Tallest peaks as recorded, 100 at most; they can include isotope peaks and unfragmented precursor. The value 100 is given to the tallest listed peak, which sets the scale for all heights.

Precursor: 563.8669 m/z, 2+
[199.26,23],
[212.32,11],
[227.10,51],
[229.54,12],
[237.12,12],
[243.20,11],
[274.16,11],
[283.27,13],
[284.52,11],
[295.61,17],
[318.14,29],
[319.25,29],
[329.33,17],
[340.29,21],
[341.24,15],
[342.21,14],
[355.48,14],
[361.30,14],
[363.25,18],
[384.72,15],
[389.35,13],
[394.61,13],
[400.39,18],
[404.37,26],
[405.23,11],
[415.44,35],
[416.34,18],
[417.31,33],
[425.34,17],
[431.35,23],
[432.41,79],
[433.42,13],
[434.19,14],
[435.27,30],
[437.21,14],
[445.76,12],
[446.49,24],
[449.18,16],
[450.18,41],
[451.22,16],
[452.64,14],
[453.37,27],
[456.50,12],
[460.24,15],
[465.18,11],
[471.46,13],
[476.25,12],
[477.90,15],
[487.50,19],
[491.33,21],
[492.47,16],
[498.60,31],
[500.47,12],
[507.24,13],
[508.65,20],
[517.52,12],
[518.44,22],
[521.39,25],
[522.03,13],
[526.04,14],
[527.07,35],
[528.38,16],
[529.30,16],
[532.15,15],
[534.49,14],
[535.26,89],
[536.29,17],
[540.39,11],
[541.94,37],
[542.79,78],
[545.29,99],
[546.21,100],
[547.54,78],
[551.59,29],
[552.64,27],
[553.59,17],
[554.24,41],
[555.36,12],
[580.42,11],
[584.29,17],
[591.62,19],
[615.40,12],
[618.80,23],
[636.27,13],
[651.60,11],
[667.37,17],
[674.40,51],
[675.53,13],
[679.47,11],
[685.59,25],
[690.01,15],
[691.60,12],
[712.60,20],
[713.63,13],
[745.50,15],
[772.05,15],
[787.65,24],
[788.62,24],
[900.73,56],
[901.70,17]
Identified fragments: 318.14 (y3), 415.44 (y4), 674.40 (y6), 900.73 (y8), 227.10 (b2), 340.29 (b3), 453.37 (b4), 584.29 (b5), 712.60 (b6), 435.27 (b4-H2O), 199.26 (a2), 425.34 (a4), 498.60 (b9^2 or y9-H2O^2), 675.53 (y6 M+1), 901.70 (y8 M+1)
Top hit: ILLLMKPSVL (almost certain, 99%)
Formula: C54H99N11O12S | Theoretical neutral mass: 1125.7195 Da | Precursor error: -0.3 ppm | Matched intensity: 19% | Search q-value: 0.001 | Protein match: Golgi-specific brefeldin A-resistance guanine nucleotide exchange factor 1 (GBF1, Q92538) | Protein positions: 1227-1236 | Organism: Homo sapiens | Residues whose order the peaks leave open: S8-L10

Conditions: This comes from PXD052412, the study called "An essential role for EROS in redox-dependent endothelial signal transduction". Species of origin: Homo sapiens. Cleaved with trypsin. Acquired on LTQ Orbitrap Elite with CID. Fragment tolerance: 0.5 m/z.